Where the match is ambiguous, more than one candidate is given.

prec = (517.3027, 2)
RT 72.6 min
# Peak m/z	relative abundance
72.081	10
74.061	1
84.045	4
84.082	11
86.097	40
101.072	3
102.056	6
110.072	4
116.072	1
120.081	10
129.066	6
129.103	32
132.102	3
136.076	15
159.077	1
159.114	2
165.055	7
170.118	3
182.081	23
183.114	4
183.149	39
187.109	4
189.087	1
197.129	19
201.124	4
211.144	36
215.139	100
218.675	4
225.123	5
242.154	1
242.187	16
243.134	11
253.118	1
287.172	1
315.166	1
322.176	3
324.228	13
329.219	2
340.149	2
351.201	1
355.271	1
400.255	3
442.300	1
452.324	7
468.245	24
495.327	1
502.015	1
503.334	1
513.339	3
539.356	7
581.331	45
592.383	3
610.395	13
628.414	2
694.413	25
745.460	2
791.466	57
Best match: EIPLIKSAY (confidence 99%)
Explained intensity: 79%; Cleavages seen: 7 of 8; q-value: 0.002; Protein: Eukaryotic translation initiation factor 3 subunit A (EIF3A, Q14152); Neutral mass: 1032.591 Da; Residues the ladder does not order: E1-I2
Ions assigned: imm. E-H2O at 84.045, imm. K-NH3 at 84.082, imm. L/I at 86.097, a1 at 102.056, imm. Y at 136.076, internal SA at 159.077, y1 at 182.081, internal IP-CO at 183.149, internal IP at 211.144, a2 at 215.139, b2-H2O at 225.123, internal IK at 242.187, b2 at 243.134, y2 at 253.118, internal KSA at 287.172, b3-H2O at 322.176, internal IPL at 324.228, internal IKS at 329.219, y3 at 340.149, internal LIK at 355.271, internal IKSA at 400.255, internal LIKS at 442.300, internal PLIK at 452.324, y4 at 468.245, internal PLIKS at 539.356, y5 at 581.331, internal PLIKSA at 610.395, y6 at 694.413, y7 at 791.466

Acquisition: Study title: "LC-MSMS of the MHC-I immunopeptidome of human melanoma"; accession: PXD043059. The sample was taken from Homo sapiens. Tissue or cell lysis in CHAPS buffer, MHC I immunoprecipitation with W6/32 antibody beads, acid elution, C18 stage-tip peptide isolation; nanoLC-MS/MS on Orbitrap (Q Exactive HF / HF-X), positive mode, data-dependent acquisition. Sample details: extract: MHC class I immunoprecipitated peptides. Keep in mind that nobody digested this sample with a protease before measuring it.